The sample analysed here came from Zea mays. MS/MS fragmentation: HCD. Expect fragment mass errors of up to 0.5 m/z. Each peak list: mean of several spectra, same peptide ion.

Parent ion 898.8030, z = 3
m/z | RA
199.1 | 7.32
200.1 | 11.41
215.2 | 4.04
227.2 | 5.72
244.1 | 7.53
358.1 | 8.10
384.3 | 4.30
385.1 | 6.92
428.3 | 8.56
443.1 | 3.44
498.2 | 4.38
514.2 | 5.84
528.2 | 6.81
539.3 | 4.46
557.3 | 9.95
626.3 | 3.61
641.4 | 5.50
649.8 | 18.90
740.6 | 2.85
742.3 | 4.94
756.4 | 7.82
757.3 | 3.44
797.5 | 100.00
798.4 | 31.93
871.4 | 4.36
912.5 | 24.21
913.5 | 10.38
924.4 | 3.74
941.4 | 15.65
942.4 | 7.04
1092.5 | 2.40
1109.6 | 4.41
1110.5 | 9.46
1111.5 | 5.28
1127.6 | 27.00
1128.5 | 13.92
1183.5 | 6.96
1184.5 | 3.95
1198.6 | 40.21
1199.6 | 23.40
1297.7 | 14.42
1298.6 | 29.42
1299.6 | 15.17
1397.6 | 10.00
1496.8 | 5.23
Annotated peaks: 797.5: y7 | 912.5: y8 +D | 1127.6: y10 +QS | 1198.6: y11 +A | 1297.7: y12 +V | 244.1: b2 +DK | 428.3: b4 +LA | 557.3: b5 +E | 941.4: b9 | 1183.5: b11 +LE | 1298.6: b12 +D | 1397.6: b13 +V | 1496.8: b14 +V | 1109.6: y10-H2O | 1110.5: y10-NH3 | 227.2: b2-NH3 | 539.3: b5-H2O | 924.4: b9-NH3 | 649.8: b12^2+ or y12^2+ | 798.4: y7 iso1 | 913.5: y8 iso1 | 942.4: b9 iso1 | 1111.5: y10-NH3 iso1 | 1128.5: y10 iso1 | 1184.5: b11 iso1 | 1199.6: y11 iso1 | 1299.6: b12 iso1
Best match: DKLAEAQNALEDVVAQSDPLLDALR (prob. 0.99)
Mods: none
Molecular formula: C115H192N32O42
Calculated mass: 2693.3872 Da
Share of listed intensity explained: 82%
Order not fixed by the main ion series: D1-K2, L3-A4, A6-A9, L10-E11, Q16-S17, P19-R25